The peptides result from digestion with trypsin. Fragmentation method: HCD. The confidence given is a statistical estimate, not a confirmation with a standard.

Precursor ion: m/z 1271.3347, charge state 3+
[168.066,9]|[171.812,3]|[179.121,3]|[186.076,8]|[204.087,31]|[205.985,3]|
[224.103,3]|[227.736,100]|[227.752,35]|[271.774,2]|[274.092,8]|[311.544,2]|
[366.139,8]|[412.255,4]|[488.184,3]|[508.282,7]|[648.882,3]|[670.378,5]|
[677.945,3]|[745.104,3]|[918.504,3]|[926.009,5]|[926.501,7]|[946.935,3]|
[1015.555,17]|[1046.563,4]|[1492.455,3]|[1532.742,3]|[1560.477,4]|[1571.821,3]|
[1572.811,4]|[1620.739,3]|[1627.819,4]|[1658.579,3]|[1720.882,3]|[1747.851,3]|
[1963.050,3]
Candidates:
- TSSLPAIPNPFPELAGGAPGSPPSVAPSSLPPPPSQPPAK: 60%
- something else: 40%
Observed mass: 3810.982 Da
Interpreted peaks: y(4)+ 412.255 | y(9)+ 918.504 | y(10)+ +P 1015.555 | y(10)++ 508.282 | y(19)++ 926.009 | y(22)++ +PGS 1046.563 | y(33)++ 1571.821 | b(7)+ 670.378 | b(18)+ 1720.882